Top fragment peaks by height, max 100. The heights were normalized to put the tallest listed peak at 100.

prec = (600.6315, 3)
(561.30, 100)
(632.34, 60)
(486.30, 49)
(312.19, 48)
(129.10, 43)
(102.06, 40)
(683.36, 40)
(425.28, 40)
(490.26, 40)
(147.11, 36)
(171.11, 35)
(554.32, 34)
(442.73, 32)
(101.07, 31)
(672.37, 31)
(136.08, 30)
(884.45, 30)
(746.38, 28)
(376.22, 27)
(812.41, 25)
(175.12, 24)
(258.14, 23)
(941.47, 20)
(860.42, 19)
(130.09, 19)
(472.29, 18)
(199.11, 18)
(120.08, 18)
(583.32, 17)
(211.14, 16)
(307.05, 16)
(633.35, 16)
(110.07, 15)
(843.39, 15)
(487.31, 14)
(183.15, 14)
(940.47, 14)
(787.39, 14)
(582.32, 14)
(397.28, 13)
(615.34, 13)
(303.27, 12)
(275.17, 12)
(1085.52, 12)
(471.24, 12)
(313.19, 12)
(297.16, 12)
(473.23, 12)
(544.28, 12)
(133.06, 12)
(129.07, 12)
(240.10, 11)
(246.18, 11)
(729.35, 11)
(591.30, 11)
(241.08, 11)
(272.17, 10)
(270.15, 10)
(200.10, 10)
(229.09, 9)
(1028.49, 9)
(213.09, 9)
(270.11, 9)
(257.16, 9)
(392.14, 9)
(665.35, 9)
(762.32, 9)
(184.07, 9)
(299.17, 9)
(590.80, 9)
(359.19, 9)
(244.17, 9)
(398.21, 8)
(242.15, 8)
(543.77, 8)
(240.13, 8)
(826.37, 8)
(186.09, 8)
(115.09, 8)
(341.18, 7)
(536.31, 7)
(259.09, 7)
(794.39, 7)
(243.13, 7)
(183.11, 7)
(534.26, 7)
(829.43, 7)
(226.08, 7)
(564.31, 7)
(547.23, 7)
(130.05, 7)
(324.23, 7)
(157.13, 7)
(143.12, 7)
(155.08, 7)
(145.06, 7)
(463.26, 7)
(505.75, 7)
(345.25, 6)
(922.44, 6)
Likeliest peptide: TPIIEEEQNNAANTQK - very strong
Modified residues: none
Chemical formula: C74H122N22O30
Precursor error: +1.6 ppm
Bond coverage: 14 of 15
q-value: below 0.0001
Protein: Oxidation resistance protein 1 (OXR1, Q8N573)
Protein's organism: Homo sapiens
Residues whose order the peaks leave open: T1-P2
Ions assigned: 561.30 -> y5+, 632.34 -> y6+, 312.19 -> b3+, 129.10 -> y1-H2O+, 102.06 -> Imm-E, 683.36 -> b6+, 425.28 -> b4+, 490.26 -> y4+, 147.11 -> y1+, 171.11 -> a2+, 554.32 -> b5+, 101.07 -> Imm-Q, 746.38 -> y7+, 376.22 -> y3+, 812.41 -> b7+, 258.14 -> y2-NH3+, 860.42 -> y8+, 130.09 -> y1-NH3+, 199.11 -> b2+, 211.14 -> internal PI, 843.39 -> y8-NH3+, 183.15 -> internal PI-CO, 940.47 -> b8+, 582.32 -> internal PIIEE, 397.28 -> a4+, 275.17 -> y2+, 473.23 -> y4-NH3+, 544.28 -> y5-NH3+, 729.35 -> y7-NH3+, 241.08 -> internal EE-H2O, 229.09 -> internal NN, 257.16 -> y2-H2O+, 665.35 -> b6-H2O+, 359.19 -> y3-NH3+, 186.09 -> internal NA, 536.31 -> b5-H2O+, 259.09 -> internal EE, 794.39 -> b7-H2O+, 243.13 -> internal IE, 324.23 -> internal PII

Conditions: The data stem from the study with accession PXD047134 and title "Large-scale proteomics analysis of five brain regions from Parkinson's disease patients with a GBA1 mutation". The sample was taken from Homo sapiens. Sample conditions: material: brain tissue; clinical group: idiopathic Parkinson's disease. Cleavage enzyme: trypsin. The peptide ions were fragmented by HCD; the mass spectrometer was Q Exactive HF.